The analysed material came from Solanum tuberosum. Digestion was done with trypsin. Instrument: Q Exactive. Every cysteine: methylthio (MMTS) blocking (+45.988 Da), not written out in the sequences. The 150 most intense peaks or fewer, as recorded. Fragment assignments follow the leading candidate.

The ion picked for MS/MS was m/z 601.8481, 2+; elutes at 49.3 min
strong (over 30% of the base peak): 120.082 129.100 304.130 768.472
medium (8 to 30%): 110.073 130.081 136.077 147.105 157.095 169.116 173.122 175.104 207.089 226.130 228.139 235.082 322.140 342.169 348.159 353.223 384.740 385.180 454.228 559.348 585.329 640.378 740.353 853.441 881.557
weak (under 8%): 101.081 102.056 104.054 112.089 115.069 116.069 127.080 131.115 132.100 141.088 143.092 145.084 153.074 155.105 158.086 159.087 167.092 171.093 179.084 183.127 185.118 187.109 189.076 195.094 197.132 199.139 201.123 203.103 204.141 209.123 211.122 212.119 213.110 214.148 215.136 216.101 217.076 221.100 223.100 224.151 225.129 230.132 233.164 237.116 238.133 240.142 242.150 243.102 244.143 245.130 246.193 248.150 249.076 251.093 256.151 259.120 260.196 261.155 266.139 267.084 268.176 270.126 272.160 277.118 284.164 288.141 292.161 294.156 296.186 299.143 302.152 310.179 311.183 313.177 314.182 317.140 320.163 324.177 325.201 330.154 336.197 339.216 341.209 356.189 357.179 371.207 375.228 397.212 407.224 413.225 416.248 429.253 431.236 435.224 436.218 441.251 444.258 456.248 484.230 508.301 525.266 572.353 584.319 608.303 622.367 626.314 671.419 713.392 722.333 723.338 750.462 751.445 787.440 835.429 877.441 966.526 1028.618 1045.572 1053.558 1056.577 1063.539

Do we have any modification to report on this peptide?
None.

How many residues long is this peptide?
It has 11 residues.

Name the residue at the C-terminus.
Lysine, i.e. K.

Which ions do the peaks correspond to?
imm(F) 120.082
b3-18 304.130
b3 322.140
int. RPA 325.201
y7(2+) 384.740
y4 416.248
b4 435.224
y5 572.353
int. PVRPAT 622.367
y6 671.419
y7-18 750.462
y7-17 751.445
y7 768.472
b7 787.440
y8 881.557
y9 1028.618
b10 1056.577

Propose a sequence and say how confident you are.
SSFLPVRPATK
Estimated probability: 0.99

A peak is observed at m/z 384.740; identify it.
Peak at m/z 384.740, assigned y7(2+): the last 7 residues (PVRPATK), charge 2+.

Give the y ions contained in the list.
y4, y5, y6, y7, y8 and y9.

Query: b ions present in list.
b3, b4, b7 and b10.